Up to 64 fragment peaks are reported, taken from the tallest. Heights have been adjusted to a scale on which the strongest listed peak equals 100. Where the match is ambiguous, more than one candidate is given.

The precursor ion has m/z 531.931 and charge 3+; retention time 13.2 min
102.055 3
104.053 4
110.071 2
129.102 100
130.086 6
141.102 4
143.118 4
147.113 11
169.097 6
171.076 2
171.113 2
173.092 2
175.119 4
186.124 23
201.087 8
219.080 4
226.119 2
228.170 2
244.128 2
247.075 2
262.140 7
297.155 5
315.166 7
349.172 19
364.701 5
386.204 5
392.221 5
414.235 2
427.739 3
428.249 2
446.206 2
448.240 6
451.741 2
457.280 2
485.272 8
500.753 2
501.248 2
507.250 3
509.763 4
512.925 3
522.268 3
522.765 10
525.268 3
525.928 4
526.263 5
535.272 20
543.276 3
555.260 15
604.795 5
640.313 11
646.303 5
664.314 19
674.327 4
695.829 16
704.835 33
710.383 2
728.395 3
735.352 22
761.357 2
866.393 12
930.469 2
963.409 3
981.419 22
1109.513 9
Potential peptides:
1. GKEAVKDMAESVSDK, 99%
Elemental formula: C65H112N18O26S; Cleavages seen: 14 of 14; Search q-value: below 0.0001; Neutral mass: 1592.771 Da; Stretches of unproven order: none
Peak annotations: 102.06 is immonium E, 104.05 is immonium M, 129.10 is y1-H2O, 130.09 is y1-NH3, 143.12 is int AV-CO, 147.11 is y1, 169.10 is b2-NH3, 171.11 is int AV, 173.09 is int EA-CO, 186.12 is b2, 201.09 is int EA, 219.08 is int DM-CO, 228.17 is int VK, 244.13 is y2-H2O, 247.08 is int DM, 262.14 is y2, 297.16 is b3-H2O, 315.17 is b3, 349.17 is y3, 364.70 is b7 2+, 386.20 is b4, 414.24 is int AVKD, 428.25 is int KEAV, 446.21 is int KDMA, 448.24 is y4, 457.28 is a5, 485.27 is b5, 512.93 is y14 3+, 525.93 is precursor-H2O 3+, 526.26 is precursor-H2O 3+ isotope, 535.27 is y5, 555.26 is y10 2+, 604.80 is y11 2+, 640.31 is y12 2+, 646.30 is y6-H2O, 664.31 is y6, 695.83 is y13-H2O 2+, 704.84 is y13 2+, 710.38 is b7-H2O, 728.40 is b7, 735.35 is y7, 866.39 is y8, 930.47 is b9, 963.41 is y9-H2O, 981.42 is y9, 1109.51 is y10

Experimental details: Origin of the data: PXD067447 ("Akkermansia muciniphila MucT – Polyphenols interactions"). Organism: Akkermansia muciniphila ATCC BAA-835. Conditions of this sample: strain: MucT (ATCC BAA-835); material: cells; medium: basal medium; treatment: vehicle control; time: 21 h. Enzyme: trypsin. Spectra from Orbitrap Exploris 480, fragmentation method HCD.